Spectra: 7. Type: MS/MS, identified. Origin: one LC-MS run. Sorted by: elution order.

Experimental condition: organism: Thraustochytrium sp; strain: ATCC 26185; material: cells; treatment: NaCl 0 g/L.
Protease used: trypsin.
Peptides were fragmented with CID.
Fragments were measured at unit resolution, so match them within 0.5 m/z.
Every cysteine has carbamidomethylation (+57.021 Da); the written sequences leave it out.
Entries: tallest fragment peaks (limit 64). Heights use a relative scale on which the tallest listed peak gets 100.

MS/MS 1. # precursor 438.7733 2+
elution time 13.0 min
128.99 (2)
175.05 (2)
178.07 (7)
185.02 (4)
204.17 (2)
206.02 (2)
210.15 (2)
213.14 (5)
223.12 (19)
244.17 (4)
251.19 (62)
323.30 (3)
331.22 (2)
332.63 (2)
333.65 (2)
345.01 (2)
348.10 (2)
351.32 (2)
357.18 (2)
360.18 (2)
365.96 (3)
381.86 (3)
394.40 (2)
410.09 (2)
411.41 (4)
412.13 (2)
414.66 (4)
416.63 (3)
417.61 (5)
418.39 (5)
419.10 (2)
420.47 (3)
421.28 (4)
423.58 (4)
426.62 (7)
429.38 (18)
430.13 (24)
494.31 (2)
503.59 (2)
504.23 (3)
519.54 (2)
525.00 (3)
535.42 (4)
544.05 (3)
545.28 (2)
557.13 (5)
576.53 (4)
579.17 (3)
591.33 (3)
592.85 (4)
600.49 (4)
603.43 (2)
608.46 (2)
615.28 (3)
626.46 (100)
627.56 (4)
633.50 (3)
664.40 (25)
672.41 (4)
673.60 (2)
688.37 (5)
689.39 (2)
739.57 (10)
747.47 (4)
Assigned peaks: [(244.17, "y2+"), (626.46, "y6+"), (739.57, "y7+"), (251.19, "b2+"), (633.50, "b6+"), (608.46, "y6-H2O+"), (429.38, "b4-H2O+"), (223.12, "a2+"), (627.56, "y6+ iso1")]
Plausible peptides: {"HLPVVSPK": "almost certain"}
Molecular formula: C41H69N11O10

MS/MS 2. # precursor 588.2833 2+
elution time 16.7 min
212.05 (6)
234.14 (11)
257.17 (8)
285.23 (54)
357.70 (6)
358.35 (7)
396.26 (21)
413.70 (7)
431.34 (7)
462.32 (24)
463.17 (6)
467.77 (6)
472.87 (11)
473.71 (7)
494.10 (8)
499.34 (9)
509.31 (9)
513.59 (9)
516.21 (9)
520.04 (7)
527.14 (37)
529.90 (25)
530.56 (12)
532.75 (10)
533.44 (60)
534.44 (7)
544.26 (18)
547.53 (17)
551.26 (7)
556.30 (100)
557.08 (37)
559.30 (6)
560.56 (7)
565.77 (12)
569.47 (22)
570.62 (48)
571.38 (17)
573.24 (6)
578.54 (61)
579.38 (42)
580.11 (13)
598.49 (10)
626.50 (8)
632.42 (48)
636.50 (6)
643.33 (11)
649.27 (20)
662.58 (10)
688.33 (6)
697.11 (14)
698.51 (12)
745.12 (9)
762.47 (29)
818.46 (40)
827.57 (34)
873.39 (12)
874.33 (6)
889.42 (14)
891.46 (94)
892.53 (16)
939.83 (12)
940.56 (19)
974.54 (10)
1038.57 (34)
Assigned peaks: [(431.34, "y4+"), (649.27, "y6+"), (762.47, "y7+"), (891.46, "y8+"), (1038.57, "y9+"), (520.04, "y9++"), (285.23, "b2+"), (598.49, "b5+"), (873.39, "b7+"), (396.26, "b3-H2O+"), (509.31, "b4-H2O+"), (257.17, "a2+"), (499.34, "a4+"), (874.33, "b7+ iso1"), (892.53, "y8+ iso1")]
Plausible peptides: {"HFELAM[Oxidation]QGAR": "almost certain"}
Molecular formula: C50H78N16O15S

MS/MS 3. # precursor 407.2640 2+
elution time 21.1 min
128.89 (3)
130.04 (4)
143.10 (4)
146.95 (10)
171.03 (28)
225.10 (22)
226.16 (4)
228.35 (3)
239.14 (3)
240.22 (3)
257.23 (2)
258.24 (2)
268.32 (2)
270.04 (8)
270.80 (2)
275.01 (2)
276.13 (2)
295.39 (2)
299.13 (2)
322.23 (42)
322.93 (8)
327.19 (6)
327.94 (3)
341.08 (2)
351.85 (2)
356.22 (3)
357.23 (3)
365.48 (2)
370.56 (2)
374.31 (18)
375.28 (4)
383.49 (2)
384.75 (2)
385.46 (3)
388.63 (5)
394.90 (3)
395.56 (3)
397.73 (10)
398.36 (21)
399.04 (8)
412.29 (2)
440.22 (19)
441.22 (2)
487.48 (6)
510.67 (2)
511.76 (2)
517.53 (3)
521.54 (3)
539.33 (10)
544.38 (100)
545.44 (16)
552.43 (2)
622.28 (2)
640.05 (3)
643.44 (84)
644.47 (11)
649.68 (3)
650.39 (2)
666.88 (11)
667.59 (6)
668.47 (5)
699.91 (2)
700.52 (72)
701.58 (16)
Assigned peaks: [(146.95, "y1+"), (374.31, "y3+"), (487.48, "y4+"), (544.38, "y5+"), (643.44, "y6+"), (322.23, "y6++"), (700.52, "y7+"), (171.03, "b2+"), (270.04, "b3+"), (327.19, "b4+"), (440.22, "b5+"), (539.33, "b6+"), (667.59, "b7+"), (130.04, "y1-NH3+"), (257.23, "y2-H2O+"), (356.22, "y3-H2O+"), (143.10, "a2+"), (398.36, "prec-H2O++"), (375.28, "y3+ iso1"), (441.22, "b5+ iso1"), (545.44, "y5+ iso1"), (644.47, "y6+ iso1"), (701.58, "y7+ iso1")]
Plausible peptides: {"IGVGIVQK": "almost certain"}
Molecular formula: C37H68N10O10

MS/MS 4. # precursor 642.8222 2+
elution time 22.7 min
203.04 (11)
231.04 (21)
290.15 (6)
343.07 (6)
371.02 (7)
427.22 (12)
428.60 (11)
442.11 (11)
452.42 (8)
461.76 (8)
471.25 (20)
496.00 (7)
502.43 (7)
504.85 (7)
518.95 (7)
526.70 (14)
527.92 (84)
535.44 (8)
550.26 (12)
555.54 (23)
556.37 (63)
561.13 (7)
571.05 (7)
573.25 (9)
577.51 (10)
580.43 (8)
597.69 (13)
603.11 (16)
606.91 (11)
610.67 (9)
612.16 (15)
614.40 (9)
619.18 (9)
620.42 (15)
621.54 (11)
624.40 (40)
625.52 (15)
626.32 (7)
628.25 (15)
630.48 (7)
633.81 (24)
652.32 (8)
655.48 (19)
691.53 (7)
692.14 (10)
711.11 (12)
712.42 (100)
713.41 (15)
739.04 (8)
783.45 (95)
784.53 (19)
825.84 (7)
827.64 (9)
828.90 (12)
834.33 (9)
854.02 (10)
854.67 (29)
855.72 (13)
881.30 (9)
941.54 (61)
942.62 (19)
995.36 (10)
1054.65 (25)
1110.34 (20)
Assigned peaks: [(290.15, "y2+"), (427.22, "y3+"), (556.37, "y4+"), (655.48, "y5+"), (712.42, "y6+"), (783.45, "y7+"), (941.54, "y9+"), (471.25, "y9++"), (1054.65, "y10+"), (527.92, "y10++"), (577.51, "y11++"), (502.43, "b5+"), (573.25, "b6+"), (630.48, "b7+"), (518.95, "y10-H2O++"), (633.81, "prec-H2O++"), (713.41, "y6+ iso1"), (784.53, "y7+ iso1"), (942.62, "y9+ iso1")]
Plausible peptides: {"MVLSAAGVEHDR": "almost certain"}
Molecular formula: C53H89N17O18S

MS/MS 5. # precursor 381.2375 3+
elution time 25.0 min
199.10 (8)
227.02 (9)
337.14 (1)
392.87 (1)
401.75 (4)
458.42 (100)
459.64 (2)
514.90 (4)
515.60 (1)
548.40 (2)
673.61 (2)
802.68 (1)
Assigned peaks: [(673.61, "y6+"), (802.68, "y7+"), (401.75, "y7++"), (458.42, "y8++"), (514.90, "y9++"), (199.10, "a2+")]
Plausible peptides: {"LILEGDVVKR": "highly likely"}
Molecular formula: C51H92N14O15

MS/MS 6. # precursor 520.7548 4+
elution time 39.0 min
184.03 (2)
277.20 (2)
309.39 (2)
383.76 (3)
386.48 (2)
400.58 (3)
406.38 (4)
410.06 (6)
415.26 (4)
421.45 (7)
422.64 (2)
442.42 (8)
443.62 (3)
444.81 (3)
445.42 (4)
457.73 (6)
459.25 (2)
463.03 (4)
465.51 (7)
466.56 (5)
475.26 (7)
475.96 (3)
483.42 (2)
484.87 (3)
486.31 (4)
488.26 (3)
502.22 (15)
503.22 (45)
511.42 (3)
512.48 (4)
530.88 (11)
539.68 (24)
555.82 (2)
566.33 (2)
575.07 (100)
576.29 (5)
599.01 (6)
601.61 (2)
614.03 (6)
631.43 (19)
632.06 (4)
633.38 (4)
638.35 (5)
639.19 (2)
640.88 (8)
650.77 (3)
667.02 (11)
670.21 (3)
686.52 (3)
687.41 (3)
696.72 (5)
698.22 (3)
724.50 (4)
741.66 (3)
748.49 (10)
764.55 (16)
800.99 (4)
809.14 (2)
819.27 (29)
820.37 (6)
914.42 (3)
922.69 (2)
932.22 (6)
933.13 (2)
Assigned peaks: [(539.68, "y9++"), (575.07, "y10++"), (631.43, "y11++"), (667.02, "y12++"), (748.49, "b7+"), (819.27, "b8+"), (502.22, "b10++"), (820.37, "b8+ iso1")]
Plausible peptides: {"IEGADFDALAQDVATNHHR": "highly likely"}
Molecular formula: C88H134N28O31

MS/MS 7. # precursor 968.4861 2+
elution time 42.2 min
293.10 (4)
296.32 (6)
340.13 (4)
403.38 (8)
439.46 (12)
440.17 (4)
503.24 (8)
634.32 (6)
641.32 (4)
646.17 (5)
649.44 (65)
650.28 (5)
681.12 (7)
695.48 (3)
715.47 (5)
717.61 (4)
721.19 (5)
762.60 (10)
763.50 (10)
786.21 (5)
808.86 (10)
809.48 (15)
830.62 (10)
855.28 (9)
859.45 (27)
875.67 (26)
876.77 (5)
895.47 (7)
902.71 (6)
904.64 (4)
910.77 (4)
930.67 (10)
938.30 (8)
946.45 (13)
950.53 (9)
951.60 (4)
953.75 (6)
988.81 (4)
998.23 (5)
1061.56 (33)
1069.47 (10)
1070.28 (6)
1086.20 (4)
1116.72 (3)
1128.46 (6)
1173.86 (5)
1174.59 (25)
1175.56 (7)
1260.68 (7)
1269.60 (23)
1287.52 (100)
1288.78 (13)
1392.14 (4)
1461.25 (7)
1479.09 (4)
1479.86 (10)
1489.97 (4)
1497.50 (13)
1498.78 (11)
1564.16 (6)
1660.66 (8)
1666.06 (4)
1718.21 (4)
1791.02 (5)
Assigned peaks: [(439.46, "y3+"), (649.44, "y5+"), (762.60, "y6+"), (875.67, "y7+"), (988.81, "y8+"), (1479.86, "y12+"), (808.86, "y13++"), (859.45, "y14++"), (1061.56, "b9+"), (1174.59, "b10+"), (1287.52, "b11+"), (1660.66, "b14+"), (1260.68, "y10-NH3+"), (641.32, "b6-H2O+"), (1269.60, "b11-H2O+"), (650.28, "y5+ iso1"), (876.77, "y7+ iso1"), (1175.56, "b10+ iso1")]
Plausible peptides: {"FATHSDCEIIIPLYEK": "almost certain"}
Molecular formula: C88H134N20O27S